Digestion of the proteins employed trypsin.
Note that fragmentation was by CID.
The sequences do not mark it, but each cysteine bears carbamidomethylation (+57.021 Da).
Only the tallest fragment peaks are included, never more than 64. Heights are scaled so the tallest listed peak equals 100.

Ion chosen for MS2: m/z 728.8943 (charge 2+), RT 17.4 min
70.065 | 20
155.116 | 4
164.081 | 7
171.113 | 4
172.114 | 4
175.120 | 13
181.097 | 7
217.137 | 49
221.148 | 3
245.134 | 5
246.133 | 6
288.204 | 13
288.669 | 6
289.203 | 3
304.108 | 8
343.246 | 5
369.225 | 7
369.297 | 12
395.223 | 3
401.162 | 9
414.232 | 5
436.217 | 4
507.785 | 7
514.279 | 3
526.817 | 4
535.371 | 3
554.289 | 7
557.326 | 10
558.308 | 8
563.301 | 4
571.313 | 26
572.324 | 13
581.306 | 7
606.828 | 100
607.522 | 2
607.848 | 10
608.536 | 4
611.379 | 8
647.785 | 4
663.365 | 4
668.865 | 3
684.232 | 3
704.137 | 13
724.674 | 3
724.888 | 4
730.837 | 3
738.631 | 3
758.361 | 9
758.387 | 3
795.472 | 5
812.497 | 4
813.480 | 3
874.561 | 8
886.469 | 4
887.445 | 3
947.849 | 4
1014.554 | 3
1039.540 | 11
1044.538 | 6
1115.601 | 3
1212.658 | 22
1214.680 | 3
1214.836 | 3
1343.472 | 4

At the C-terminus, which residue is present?
Arginine, symbol R.

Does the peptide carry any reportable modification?
No, none.

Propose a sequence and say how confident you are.
MIPTSDLKPGELR (prob. 0.99)

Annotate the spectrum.
175.120  y1
288.204  y2
571.313  y5
812.497  y7
1014.554  y9
507.785  y9++
1115.601  y10
558.308  y10++
1212.658  y11
606.828  y11++
663.365  y12++
245.134  b2
758.387  b7
886.469  b8
554.289  y5-NH3
795.472  y7-NH3
217.137  a2
70.065  Imm-P

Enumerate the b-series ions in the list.
b2, b7 and b8.

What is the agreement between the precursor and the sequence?
Error -1.0 ppm vs. calculated m/z 728.8951.

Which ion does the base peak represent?
m/z 606.828 = y11++; the last 11 residues (PTSDLKPGELR), charge 2+.

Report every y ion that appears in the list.
y1, y2, y5, y7, y9, y10, y11 and y12.